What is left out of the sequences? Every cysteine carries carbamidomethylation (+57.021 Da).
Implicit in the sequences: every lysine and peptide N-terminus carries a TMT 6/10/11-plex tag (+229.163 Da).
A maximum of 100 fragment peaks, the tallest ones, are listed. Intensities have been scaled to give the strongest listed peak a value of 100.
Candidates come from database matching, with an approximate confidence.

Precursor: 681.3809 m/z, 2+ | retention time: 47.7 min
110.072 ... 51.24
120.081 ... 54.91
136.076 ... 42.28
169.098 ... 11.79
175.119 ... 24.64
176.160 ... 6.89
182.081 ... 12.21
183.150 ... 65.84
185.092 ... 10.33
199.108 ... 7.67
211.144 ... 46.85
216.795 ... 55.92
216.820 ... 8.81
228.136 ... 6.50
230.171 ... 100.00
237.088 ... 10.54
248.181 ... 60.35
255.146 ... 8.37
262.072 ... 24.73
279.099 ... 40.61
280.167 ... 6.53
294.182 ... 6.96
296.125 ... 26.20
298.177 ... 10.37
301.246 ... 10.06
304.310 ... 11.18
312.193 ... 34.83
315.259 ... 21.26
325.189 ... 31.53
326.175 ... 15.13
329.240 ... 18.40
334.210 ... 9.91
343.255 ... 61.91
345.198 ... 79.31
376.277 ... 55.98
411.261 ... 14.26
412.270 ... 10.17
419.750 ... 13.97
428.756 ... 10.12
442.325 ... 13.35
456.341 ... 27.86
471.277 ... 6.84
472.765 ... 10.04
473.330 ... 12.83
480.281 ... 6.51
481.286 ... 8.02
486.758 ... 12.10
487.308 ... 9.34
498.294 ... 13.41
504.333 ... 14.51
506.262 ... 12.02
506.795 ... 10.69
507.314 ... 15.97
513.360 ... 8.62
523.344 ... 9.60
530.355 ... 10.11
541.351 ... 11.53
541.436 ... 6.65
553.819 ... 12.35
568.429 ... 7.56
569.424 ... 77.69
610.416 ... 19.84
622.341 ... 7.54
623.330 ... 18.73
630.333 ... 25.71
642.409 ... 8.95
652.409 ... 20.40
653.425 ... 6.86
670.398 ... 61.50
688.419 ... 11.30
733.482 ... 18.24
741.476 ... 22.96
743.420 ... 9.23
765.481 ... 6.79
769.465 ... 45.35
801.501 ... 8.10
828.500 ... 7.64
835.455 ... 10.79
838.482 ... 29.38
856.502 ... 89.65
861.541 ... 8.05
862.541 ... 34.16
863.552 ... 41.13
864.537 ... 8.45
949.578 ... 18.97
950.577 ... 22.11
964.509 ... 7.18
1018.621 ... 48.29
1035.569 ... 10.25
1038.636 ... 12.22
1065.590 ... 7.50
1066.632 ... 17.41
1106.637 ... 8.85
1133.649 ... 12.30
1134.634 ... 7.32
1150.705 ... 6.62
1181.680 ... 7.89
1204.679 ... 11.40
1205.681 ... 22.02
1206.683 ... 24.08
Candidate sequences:
  LPTEVSPINY	0.99
Modified residues: only the fixed ones
Calculated monoisotopic mass: 1360.7441 Da
Mass error: +2.3 ppm
Backbone bonds with an ion: 7 of 9
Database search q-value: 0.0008
Measured neutral mass: 1360.747 Da
Annotated peaks: y1+ = 182.08 | y2+ = 296.13 | y4+ = 506.26 | b1+ = 343.26 | b3+ = 541.35 | b4+ = 670.40 | b5+ = 769.47 | b6+ = 856.50 | b8+ = 1066.63 | y2-NH3+ = 279.10 | b3-H2O+ = 523.34 | b6-H2O+ = 838.48 | a1+ = 315.26 | a3+ = 513.36 | a5+ = 741.48 | a6+ = 828.50 | a8+ = 1038.64 | internal-SPI-H2O = 280.17 | internal-SPI = 298.18 | internal-PIN = 325.19 | imm(Y) = 136.08 | intact tag = 230.17

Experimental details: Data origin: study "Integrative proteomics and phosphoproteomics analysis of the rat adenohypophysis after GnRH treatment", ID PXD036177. Origin (species): Rattus norvegicus. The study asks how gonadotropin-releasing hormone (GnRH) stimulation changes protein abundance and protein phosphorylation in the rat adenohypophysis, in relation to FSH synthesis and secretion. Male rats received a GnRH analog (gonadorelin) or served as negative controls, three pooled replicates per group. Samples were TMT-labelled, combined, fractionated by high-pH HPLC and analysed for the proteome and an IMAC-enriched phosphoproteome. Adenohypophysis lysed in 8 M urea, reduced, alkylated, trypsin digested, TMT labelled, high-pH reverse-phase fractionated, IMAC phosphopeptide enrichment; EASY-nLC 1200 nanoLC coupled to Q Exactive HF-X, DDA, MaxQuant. The enzyme used for digestion was trypsin. Which fragmentation method? HCD.